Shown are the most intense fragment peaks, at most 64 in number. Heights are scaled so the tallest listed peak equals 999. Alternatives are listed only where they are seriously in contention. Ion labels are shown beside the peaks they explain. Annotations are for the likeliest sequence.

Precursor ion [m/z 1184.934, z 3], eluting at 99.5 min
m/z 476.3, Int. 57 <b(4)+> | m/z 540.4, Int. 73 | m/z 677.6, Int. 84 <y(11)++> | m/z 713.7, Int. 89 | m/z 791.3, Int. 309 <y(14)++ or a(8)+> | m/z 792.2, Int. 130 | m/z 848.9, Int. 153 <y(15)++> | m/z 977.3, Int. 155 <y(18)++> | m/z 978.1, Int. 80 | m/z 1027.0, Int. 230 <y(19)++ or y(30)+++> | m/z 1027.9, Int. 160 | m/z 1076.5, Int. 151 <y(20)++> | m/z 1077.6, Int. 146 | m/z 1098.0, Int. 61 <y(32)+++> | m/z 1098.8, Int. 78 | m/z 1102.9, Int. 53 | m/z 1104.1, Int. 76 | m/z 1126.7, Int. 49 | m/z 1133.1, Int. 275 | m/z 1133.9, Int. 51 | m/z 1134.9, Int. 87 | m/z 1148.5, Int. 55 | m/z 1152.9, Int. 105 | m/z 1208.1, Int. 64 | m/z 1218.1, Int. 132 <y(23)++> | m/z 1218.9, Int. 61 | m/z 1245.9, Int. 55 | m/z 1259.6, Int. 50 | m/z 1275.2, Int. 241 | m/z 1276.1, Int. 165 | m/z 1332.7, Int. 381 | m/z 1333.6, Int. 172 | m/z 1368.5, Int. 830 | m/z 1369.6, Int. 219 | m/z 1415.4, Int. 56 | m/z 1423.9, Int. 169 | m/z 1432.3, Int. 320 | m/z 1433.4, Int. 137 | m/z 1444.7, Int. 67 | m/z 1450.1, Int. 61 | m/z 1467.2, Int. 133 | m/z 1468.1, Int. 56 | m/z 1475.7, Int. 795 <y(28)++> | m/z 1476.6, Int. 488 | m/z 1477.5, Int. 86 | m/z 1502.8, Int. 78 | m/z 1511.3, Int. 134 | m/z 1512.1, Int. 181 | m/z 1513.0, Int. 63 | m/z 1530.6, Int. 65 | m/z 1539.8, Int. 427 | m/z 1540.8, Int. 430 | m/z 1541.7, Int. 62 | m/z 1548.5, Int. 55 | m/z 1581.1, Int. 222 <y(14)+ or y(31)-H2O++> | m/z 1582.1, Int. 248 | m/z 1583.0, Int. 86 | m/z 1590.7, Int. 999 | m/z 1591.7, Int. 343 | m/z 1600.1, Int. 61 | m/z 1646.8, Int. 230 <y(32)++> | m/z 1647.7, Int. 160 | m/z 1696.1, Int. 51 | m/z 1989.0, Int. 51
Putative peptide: NM[Oxidation]ITGASQADNAVLVVAADDGVAPQTREHVFLAR, probability 90%
Chemical formula: C151H246N46O51S; Theoretical neutral mass: 3551.7791 Da; Share of listed intensity explained: 23%; Cleavages seen: 8 of 33; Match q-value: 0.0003; Taxon: Haloferax volcanii; Order not shown by the fragments: N1-M2, I3-T4, G5-A6, S7-N11, A12-L14, A17-D19, D20-A23, P24-R34

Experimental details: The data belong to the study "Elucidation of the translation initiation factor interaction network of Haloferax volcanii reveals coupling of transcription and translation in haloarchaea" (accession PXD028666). Material from Haloferax volcanii was analysed. Conditions of this sample: material: cytoplasmic extract, nickel affinity eluate; extract: His6-tag co-affinity isolation, tryptic digest. Protein digestion was performed with trypsin. Measured on LTQ Orbitrap Velos (CID). MS2 resolution: low (0.5 m/z tolerance).